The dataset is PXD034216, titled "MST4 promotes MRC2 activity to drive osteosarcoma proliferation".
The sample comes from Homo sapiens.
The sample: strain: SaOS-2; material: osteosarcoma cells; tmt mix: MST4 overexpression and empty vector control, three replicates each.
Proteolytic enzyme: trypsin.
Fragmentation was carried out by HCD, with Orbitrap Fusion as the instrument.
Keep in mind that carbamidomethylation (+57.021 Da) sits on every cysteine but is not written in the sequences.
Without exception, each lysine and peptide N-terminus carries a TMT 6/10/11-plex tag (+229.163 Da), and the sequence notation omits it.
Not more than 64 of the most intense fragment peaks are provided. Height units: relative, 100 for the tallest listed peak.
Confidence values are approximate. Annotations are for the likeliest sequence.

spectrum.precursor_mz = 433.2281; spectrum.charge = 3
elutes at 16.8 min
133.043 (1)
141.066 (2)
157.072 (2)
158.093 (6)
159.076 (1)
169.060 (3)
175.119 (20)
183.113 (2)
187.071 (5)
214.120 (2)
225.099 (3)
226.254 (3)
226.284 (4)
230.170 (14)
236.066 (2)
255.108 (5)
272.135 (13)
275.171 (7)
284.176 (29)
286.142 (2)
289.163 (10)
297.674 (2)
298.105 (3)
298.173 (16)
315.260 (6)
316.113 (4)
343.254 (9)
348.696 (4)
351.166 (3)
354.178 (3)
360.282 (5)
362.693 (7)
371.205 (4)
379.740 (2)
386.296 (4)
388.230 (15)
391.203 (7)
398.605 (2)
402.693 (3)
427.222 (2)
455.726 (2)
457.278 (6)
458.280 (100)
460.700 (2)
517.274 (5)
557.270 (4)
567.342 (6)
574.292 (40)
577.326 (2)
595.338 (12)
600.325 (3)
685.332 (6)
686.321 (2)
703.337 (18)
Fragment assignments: 158.093 -> y1-NH3 | 159.076 -> internal EG-CO | 169.060 -> internal EG-H2O | 175.119 -> y1 | 187.071 -> internal EG | 214.120 -> internal VN | 230.170 -> intact tag | 272.135 -> y2-NH3 | 286.142 -> internal GEV | 289.163 -> y2 | 298.105 -> internal EGE-H2O | 298.173 -> b3++ | 315.260 -> a1 | 316.113 -> internal EGE | 343.254 -> b1 | 354.178 -> b4-NH3++ | 362.693 -> b4++ | 371.205 -> y3-NH3 | 388.230 -> y3 | 391.203 -> b5++ | 427.222 -> parent-H2O+++ | 455.726 -> b6++ | 458.280 -> b2 | 517.274 -> y4 | 557.270 -> y5-NH3 | 567.342 -> a3 | 574.292 -> y5 | 577.326 -> b3-H2O | 595.338 -> b3 | 685.332 -> y6-H2O | 703.337 -> y6
Best hit: IN[Deamidated]HEGEVNR
Confidence: very high
Also possible: none
Formula: C51[13C]4H89N16[15N]O19
Matched intensity: 78%
Cleavages seen: 8 of 8
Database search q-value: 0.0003
Observed mass: 1296.662 Da
Stretches of unproven order: none